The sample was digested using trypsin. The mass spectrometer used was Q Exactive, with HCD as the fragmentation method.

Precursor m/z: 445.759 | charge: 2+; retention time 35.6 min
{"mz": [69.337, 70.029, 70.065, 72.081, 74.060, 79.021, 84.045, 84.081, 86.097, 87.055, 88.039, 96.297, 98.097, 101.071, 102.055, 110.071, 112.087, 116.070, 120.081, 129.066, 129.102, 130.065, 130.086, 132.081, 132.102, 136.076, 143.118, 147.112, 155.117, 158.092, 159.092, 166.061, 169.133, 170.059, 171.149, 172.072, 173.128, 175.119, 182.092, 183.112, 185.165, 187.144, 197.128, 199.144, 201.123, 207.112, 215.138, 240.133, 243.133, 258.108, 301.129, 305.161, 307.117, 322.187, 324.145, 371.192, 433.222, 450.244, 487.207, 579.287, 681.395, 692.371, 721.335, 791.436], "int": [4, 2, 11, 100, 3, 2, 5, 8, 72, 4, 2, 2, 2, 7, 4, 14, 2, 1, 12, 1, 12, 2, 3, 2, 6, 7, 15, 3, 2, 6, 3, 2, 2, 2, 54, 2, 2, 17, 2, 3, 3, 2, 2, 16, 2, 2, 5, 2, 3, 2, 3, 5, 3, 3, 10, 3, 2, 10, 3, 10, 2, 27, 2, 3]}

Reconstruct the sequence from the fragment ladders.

The precursor at m/z 445.759 with charge 2+ has a neutral mass of 889.503 Da.

y series, reading in from the C-terminus, initial value water plus a proton (19.018):
y1 175.119: +156.101 = R
y2 322.187: +147.068 = F
y3 450.244: +128.057 = Q
y4 579.287: +129.043 = E
y5 692.371: +113.084 = L/I
y6 791.436: +99.065 = V
Delta mass, final y ion to intact peptide (MH+): 99.07 = V

We match the spectrum to VVLEQFR, calculated mass 889.502 Da. These steps cannot tell L from I.

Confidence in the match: 0.99
Fragment ions: {"immonium V": 72.081, "immonium E-18": 84.045, "immonium L/I": 86.097, "immonium Q": 101.071, "immonium E": 102.055, "immonium R-17": 112.087, "immonium F": 120.081, "y1-17": 158.092, "a2": 171.149, "y1": 175.119, "b2": 199.144, "internal LE-28": 215.138, "internal LE": 243.133, "internal EQ": 258.108, "y2-17": 305.161, "y2": 322.187, "internal LEQ": 371.192, "y3-17": 433.222, "y3": 450.244, "y4": 579.287, "y5": 692.371, "y6": 791.436}